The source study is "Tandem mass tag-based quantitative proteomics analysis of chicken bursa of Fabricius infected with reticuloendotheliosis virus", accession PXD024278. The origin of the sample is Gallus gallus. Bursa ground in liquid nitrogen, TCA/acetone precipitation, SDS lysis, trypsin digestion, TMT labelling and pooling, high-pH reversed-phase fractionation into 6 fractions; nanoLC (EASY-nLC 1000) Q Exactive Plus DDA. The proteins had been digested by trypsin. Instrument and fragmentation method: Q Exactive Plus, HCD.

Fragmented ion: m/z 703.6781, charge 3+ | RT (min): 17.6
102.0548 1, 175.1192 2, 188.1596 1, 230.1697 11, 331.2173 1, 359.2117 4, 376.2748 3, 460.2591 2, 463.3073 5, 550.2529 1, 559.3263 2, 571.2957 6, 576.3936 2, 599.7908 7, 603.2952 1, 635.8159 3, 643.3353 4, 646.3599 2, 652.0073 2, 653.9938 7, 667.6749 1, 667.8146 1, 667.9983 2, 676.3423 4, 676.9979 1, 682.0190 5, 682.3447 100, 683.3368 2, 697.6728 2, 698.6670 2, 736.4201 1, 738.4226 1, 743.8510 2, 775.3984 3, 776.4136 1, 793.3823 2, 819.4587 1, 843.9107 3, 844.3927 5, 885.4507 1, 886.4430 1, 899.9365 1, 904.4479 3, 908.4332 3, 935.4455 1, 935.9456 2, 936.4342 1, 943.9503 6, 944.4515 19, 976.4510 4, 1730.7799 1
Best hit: unknown
Neutral mass: 2108.012 Da